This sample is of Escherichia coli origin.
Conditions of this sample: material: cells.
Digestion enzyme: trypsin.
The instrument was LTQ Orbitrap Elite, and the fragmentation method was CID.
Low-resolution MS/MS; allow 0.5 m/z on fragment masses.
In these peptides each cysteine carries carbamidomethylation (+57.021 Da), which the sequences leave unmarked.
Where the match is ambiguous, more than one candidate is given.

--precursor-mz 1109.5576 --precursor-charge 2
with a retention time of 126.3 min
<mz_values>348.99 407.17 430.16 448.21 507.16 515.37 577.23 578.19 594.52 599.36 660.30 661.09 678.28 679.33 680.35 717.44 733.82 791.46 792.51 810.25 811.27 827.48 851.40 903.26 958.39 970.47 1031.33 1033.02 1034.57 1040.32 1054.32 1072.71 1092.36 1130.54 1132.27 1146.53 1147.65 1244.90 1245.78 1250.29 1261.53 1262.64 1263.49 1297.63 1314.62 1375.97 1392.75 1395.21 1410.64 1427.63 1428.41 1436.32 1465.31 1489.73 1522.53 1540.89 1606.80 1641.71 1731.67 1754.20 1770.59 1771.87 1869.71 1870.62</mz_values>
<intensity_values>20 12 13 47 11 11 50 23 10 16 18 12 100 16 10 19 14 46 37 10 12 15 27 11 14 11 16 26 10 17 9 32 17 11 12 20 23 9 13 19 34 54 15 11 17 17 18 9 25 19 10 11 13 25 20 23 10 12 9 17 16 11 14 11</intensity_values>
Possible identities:
  LAADTEENIDNQLLTEVSSR [0.90]
Mods: none
Formula: C91H152N26O38
Calculated monoisotopic mass: 2217.0761 Da
Error: +11.1 ppm
Backbone bonds with an ion: 8 of 19
Neutral mass: 2217.101 Da
What each peak is:
y6: 678.28
y5: 577.23
y4: 448.21
y7: 791.46
y11: 1261.53
b10: 1072.71
b13-NH3: 1410.64
b14: 1540.89
y5 13C: 578.19
y3: 348.99
y10: 1146.53
b13: 1427.63
y6-H2O: 660.30
b12: 1314.62
y6 13C: 679.33
b8-NH3: 827.48
b17: 1869.71
y4-H2O: 430.16
b15: 1641.71
b12-NH3: 1297.63
b17 13C: 1870.62
b10-H2O: 1054.32